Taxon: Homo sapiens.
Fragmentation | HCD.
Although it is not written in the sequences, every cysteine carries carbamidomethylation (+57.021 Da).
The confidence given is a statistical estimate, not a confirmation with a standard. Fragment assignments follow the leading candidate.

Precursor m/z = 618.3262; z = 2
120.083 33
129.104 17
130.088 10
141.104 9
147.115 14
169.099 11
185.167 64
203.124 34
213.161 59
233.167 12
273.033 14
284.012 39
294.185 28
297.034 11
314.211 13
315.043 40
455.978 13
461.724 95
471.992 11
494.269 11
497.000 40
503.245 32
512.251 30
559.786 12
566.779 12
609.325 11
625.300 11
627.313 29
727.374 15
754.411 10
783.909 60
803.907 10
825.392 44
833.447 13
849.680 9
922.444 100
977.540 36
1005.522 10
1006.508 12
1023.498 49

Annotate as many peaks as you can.
y_1 +K 147.12; y_2 +F 294.19; y_4 +EA 494.27; y_7 +AEM 825.39; y_8 +P 922.44; y_8^2 461.72; y_9 +T 1023.50; y_9^2 512.25; b_2 +VL 213.16; b_3 +T 314.21; y_1-H2O 129.10; y_1-NH3 130.09; y_9-H2O^2 503.25; y_10-H2O^2 559.79; a_2 185.17; precursor-H2O^2 609.33; internal-PA-CO 141.10; internal-PA 169.10; Imm-F 120.08

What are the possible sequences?
VLTPAEMEAFK
Estimated confidence: near certain

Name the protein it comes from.
GTPase-activating protein and VPS9 domain-containing protein 1 (GAPVD1, Q14C86), residues 878 to 888.

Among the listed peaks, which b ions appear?
b2 and b3.